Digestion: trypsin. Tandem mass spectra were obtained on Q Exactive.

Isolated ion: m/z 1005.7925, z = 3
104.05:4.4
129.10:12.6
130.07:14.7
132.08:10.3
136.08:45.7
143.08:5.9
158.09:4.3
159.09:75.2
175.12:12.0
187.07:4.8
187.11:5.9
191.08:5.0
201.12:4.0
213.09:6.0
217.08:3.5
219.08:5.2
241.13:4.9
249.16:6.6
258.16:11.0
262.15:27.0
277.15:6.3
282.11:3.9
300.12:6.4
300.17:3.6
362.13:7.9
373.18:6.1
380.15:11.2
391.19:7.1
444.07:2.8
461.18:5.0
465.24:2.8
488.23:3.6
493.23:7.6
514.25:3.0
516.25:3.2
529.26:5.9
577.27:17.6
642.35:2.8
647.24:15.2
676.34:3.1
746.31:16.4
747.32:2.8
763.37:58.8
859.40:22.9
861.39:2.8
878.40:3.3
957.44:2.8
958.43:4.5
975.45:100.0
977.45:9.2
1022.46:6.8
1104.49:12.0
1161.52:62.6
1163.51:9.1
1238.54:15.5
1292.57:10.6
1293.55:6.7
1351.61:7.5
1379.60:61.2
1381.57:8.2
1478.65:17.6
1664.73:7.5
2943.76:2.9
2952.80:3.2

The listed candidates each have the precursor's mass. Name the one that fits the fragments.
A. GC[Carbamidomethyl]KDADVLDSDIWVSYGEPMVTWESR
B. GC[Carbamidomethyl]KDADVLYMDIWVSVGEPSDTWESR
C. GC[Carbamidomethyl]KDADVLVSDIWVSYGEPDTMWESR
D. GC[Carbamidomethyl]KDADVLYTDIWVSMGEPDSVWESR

Choice D, GC[Carbamidomethyl]KDADVLYTDIWVSMGEPDSVWESR. Matched fragment ions of the b and y series: 8 for A, 11 for B, 8 for C and 22 for D.

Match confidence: near certain
Fragment annotation: 175.12 y1, 262.15 y2, 391.19 y3, 577.27 y4, 676.34 y5, 763.37 y6, 878.40 y7, 975.45 y8, 488.23 y8 2+, 1104.49 y9, 1161.52 y10, 1292.57 y11, 1379.60 y12, 1478.65 y13, 1664.73 y14, 461.18 b4, 647.24 b6, 746.31 b7, 859.40 b8, 1022.46 b9, 1238.54 b11, 1351.61 b12, 158.09 y1-NH3, 373.18 y3-H2O, 957.44 y8-H2O, 958.43 y8-NH3, 187.07 DA internal, 187.11 VS internal, 191.08 SM-CO internal, 213.09 PD internal, 217.08 TD internal, 219.08 SM internal, 249.16 LY-CO internal, 277.15 LY internal, 282.11 PDS-H2O internal, 300.12 PDS internal, 300.17 IW internal, 362.13 YTD-H2O internal, 380.15 YTD internal, 493.23 LYTD internal, 516.25 TDIW internal, 104.05 imm. M, 136.08 imm. Y, 159.09 imm. W